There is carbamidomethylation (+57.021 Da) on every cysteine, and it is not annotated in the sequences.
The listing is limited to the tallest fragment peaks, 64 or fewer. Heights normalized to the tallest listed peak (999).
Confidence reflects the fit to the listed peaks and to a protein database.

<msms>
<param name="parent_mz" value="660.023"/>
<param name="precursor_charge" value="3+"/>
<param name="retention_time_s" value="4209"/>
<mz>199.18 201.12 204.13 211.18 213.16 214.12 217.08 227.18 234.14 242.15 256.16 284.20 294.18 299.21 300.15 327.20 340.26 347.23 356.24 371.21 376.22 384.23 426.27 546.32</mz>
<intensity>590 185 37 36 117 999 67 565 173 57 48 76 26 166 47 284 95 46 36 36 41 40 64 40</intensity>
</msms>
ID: AAALVEAVNHIDDIAGALSK
Confidence: medium, 75%
Precursor neutral mass: 1977.047 Da
Fragment annotation: 201.12 = y4-NH3²⁺, 213.16 = internal-LV, 214.12 = b3, 234.14 = y2, 284.20 = internal-ALV, 299.21 = a4, 300.15 = internal-VEA, 327.20 = b4, 347.23 = y3, 426.27 = b5, 546.32 = y6

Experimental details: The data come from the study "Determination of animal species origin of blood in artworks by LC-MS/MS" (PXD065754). Sample details: extract: tryptic peptide digest. Proteins were proteolysed with trypsin. Mass spectrometer: timsTOF HT.